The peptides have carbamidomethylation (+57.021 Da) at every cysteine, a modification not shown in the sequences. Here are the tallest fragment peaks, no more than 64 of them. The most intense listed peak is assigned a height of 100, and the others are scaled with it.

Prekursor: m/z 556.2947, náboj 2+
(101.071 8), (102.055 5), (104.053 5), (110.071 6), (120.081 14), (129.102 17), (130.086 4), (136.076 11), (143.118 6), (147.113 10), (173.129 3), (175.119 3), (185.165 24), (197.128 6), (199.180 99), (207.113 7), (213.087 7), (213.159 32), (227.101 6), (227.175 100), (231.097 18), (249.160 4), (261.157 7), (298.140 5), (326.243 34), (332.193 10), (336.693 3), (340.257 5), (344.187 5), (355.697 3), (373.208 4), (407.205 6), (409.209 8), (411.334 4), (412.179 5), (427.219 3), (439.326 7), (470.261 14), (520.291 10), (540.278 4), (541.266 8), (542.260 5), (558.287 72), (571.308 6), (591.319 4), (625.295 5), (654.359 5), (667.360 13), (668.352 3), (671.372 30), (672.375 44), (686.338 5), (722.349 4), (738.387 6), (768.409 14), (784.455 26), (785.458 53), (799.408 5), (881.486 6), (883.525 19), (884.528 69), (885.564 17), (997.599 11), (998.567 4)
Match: ETLTFLMTR
Posterior probability: 90%
Mods: none; Calculated mass: 1110.5743 Da; Precursor error: +0.5 ppm; Matched intensity: 11%; Cleavages seen: 6 of 8; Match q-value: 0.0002; Neutral mass: 1110.575 Da; Order not fixed by the main ion series: E1-T2, M7-T8
Explained peaks: 231.10 b2; 768.41 y6; 120.08 imm(F); 667.36 y5; 520.29 y4; 213.09 b2-H2O; 407.21 y3; 881.49 y7; 104.05 imm(M); 344.19 b3; 102.06 a1; 175.12 y1; 427.22 b4-H2O
Probable co-eluting peptide: LLVILPEANK, charge 2, m/z 555.35; its peaks: 147.11 y1; 227.18 b2; 261.16 y2; 326.24 b3; 332.19 y3; 439.33 b4; 558.29 y5; 671.37 y6; 784.46 y7; 883.53 y8

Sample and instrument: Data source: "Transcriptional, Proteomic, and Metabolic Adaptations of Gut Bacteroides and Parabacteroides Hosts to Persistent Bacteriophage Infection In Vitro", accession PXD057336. The protease here was trypsin. The measurements used Orbitrap Exploris 480 as the mass spectrometer and HCD for fragmentation.